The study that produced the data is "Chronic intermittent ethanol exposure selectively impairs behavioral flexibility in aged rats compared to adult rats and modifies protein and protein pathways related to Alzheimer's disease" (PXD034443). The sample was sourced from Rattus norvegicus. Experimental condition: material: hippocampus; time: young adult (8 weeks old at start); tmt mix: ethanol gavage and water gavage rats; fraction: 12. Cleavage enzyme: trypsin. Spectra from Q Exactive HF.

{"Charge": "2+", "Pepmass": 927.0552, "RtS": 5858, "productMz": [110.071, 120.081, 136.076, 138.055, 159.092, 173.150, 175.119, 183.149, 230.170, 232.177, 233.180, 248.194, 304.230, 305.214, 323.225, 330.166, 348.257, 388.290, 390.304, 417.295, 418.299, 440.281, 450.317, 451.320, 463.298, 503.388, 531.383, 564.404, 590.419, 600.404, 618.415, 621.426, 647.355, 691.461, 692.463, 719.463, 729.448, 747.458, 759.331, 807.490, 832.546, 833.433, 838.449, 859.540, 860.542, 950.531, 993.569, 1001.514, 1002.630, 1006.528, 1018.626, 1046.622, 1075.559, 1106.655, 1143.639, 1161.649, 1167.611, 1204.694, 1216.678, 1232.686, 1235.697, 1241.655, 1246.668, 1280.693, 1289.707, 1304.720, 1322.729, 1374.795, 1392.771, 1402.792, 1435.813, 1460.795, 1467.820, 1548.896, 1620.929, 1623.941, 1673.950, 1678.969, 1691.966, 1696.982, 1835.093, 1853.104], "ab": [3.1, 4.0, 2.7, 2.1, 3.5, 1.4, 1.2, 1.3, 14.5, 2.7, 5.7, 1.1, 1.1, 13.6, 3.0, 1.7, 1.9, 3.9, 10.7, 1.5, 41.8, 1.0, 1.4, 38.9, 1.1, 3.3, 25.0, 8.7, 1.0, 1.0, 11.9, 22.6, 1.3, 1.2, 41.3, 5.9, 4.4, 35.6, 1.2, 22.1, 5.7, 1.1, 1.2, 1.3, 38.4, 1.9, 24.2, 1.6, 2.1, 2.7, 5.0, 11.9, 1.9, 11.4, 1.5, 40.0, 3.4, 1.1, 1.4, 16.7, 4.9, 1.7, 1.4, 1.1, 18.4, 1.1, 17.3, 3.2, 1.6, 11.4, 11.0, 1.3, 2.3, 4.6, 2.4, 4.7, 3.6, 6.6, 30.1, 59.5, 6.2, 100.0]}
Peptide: (+304.21)-LISELWDAGIK(+304.21)
Est. probability: 99%
Monoisotopic mass: 1852.0955 Da
Share of listed intensity explained: 75%
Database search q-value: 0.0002
Measured neutral mass: 1852.096 Da
Order taken from the database: none
Interpreted peaks:
| m/z | ion |
|---|---|
| 451.320 | y1 |
| 564.404 | y2 |
| 621.426 | y3 |
| 692.463 | y4 |
| 807.490 | y5 |
| 993.569 | y6 |
| 1106.655 | y7 |
| 1235.697 | y8 |
| 1322.729 | y9 |
| 1435.813 | y10 |
| 418.299 | b1 |
| 531.383 | b2 |
| 618.415 | b3 |
| 747.458 | b4 |
| 860.542 | b5 |
| 1046.622 | b6 |
| 1161.649 | b7 |
| 1232.686 | b8 |
| 1289.707 | b9 |
| 1402.792 | b10 |
| 1304.720 | y9-H2O |
| 600.404 | b3-H2O |
| 729.448 | b4-H2O |
| 1143.639 | b7-H2O |
| 390.304 | a1 |
| 503.388 | a2 |
| 590.419 | a3 |
| 719.463 | a4 |
| 832.546 | a5 |
| 1018.626 | a6 |
| 1204.694 | a8 |
| 1374.795 | a10 |
| 1853.104 | parent |
| 330.166 | internal-ISE |
| 159.092 | immonium W |
| 305.214 | intact tag |